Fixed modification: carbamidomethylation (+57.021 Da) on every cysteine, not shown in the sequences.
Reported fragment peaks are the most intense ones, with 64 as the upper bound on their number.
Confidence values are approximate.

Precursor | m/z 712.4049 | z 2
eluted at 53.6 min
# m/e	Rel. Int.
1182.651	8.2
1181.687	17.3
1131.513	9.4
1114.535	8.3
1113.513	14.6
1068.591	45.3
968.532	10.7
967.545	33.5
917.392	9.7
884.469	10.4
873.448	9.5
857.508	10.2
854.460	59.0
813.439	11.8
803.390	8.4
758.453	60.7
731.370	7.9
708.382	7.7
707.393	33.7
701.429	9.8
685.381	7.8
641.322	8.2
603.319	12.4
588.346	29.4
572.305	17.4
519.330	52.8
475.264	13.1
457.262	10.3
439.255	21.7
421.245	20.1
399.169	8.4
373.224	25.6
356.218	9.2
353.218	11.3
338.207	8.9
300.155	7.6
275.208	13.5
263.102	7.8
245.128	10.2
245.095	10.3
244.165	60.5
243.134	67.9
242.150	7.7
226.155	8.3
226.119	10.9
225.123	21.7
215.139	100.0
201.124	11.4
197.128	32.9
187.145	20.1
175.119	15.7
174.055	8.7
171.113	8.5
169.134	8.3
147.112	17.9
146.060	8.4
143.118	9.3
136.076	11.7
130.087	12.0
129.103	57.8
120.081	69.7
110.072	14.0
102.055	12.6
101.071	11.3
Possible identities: {"ELLTLFGMPFKK": "very strong"}
Modified residues: none
Formula: C69H110N14O16S
Theoretical neutral mass: 1422.7945 Da
Backbone bonds with an ion: 8 of 11
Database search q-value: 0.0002
Matched peaks:
215.139: a2
120.081: Imm-F
243.134: b2
854.460: y7
129.103: y1-H2O
519.330: y4
1068.591: y9
707.393: y6
967.545: y8
373.224: internal PFK
439.255: b4-H2O
225.123: b2-H2O
147.112: y1
1181.687: y10
275.208: y2
102.055: a1
130.087: y1-NH3
457.262: b4
245.128: internal PF
356.218: b3
338.207: b3-H2O

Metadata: Species listed for the study: Anaerostipes caccae and Pseudoramibacter alactolyticus. The proteins were cleaved with trypsin. Mass spectrometer Q Exactive, fragmentation HCD.